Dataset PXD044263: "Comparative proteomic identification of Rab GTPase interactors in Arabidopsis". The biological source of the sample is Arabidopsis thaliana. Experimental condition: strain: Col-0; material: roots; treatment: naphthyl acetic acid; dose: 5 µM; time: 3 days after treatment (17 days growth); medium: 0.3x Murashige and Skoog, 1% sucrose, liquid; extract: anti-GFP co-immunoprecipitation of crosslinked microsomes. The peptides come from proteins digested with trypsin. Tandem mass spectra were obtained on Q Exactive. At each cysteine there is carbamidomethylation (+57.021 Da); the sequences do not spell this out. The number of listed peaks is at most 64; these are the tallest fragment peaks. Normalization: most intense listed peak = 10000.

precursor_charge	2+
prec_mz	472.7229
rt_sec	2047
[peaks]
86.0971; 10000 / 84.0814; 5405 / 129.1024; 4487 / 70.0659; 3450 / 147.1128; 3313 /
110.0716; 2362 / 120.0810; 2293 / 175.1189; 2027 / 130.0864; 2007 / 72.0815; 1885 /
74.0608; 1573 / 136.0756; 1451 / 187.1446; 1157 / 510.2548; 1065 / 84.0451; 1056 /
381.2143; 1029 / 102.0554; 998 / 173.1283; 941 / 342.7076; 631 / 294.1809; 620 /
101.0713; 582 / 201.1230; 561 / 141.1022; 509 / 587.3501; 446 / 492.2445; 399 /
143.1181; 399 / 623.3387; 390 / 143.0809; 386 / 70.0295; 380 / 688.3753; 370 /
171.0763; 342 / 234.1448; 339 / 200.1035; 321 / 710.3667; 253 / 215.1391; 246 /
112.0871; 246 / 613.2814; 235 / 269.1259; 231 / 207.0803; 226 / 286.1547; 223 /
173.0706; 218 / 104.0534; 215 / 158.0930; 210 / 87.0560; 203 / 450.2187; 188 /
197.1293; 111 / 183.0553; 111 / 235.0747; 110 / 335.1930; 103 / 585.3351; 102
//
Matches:
1) M(ox)SSIESFK, probability 99%
Modifications: oxidation on M1; Molecular formula: C40H65N9O15S; Mass error: -0.9 ppm; Share of listed intensity explained: 61%; Observed mass: 943.431 Da
Fragment assignments:
| m/z | ion |
|---|---|
| 147.11 | y1+ +K |
| 294.18 | y2+ +F |
| 381.21 | y3+ +S |
| 510.25 | y4+ +E |
| 623.34 | y5+ +I |
| 710.37 | y6+ +S |
| 235.07 | b2+ +M(ox)S |
| 129.10 | y1-H2O+ |
| 130.09 | y1-NH3+ |
| 492.24 | y4-H2O+ |
| 171.08 | b2-CH4SO+ |
| 207.08 | a2+ |
| 84.05 | imm E-H2O |
| 84.08 | imm K-NH3 |
| 86.10 | imm L/I |
| 102.06 | imm E |
| 104.05 | imm M |
| 120.08 | imm F |